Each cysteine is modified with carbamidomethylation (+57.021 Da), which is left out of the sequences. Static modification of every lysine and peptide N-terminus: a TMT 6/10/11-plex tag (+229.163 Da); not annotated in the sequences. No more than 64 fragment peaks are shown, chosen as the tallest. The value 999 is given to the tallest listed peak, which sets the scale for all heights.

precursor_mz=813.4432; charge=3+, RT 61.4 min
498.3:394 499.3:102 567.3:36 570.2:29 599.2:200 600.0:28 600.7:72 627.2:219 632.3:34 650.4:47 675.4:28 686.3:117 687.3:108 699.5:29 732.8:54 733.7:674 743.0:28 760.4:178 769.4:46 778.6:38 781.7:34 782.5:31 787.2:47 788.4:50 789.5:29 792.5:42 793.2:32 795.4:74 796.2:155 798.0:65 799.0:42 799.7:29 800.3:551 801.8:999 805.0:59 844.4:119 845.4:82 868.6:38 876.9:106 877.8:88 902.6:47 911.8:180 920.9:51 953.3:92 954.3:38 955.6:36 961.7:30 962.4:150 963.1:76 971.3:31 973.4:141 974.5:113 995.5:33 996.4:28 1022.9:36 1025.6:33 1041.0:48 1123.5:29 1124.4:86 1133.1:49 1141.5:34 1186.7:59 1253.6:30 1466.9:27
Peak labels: 498.3 = y4; 599.2 = y5 +T; 686.3 = y6 +S; 844.4 = y8 +GT; 973.4 = y9 +E; 1186.7 = y11 +NV; 650.4 = y12 2+ +L; 743.0 = y14 2+ +AN; 1041.0 = y20 2+; 800.3 = b5; 1025.6 = b8 +PGA; 627.2 = b10 2+ +NL; 733.7 = b12 2+ +NV; 798.0 = b13 2+ +E; 769.4 = y7-H2O; 1123.5 = b20-H2O 2+; 876.9 = b15 2+ or y17 2+; 911.8 = b16-H2O 2+ or b16-NH3 2+; 962.4 = b17-H2O 2+ or b17-NH3 2+; 499.3 = y4 13C; 845.4 = y8 13C
Call: QEAEIPGANLNVEGTSTPLLR, 99%
Chemical formula: C102[13C]4H177N28[15N]O36
Monoisotopic mass: 2437.3016 Da
Matched intensity: 51%
Organism: Homo sapiens
Observed mass: 2437.308 Da

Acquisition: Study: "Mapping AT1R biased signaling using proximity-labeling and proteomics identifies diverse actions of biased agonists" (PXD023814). Sample source (organism): Homo sapiens. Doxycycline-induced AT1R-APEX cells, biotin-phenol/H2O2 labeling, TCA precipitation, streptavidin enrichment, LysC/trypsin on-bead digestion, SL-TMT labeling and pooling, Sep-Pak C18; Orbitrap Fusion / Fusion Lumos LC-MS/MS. Recorded for this sample: material: cells (streptavidin-enriched proximity-labeled proteins); genotype: doxycycline-inducible AT1R-APEX overexpression; extract: biotin-streptavidin enrichment; method: TMT multiplexed labeling, Orbitrap. The proteins had been digested by trypsin. Fragmentation technique: CID. Expect fragment mass errors of up to 0.5 m/z.